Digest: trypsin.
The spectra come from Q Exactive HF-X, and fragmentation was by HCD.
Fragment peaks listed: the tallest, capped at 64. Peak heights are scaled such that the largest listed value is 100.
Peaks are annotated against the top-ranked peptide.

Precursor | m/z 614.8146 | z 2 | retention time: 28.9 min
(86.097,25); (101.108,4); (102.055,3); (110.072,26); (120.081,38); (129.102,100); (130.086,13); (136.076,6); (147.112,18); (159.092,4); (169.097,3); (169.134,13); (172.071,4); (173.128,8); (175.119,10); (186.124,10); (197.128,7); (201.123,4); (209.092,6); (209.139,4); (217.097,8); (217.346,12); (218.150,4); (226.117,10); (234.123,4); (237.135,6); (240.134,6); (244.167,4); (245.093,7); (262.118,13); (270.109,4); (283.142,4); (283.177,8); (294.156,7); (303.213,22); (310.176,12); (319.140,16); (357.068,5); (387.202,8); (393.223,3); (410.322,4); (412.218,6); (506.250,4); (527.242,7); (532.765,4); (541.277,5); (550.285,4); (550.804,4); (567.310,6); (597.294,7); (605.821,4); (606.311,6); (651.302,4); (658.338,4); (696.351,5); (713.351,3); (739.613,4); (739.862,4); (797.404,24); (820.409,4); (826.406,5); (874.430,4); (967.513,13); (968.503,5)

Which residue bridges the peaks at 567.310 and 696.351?
The interval measures 129.041 and matches glutamate (E), residue mass 129.043.

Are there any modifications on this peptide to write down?
No modification to report.

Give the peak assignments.
86.097,immonium L/I
101.108,immonium K
102.055,immonium E
120.081,immonium F
129.102,y1-H2O
130.086,y1-NH3
136.076,immonium Y
147.112,y1
234.123,a2
245.093,b2-NH3
262.118,b2
310.176,y2
319.140,b3
387.202,b7-NH3^2+
541.277,y9^2+
550.285,y4-NH3
567.310,y4
696.351,y5
797.404,y6
967.513,y8

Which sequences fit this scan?
FNGITEKEYK - confident, 99%

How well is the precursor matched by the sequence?
The mass error is +0.9 ppm, as the calculated m/z is 614.8141.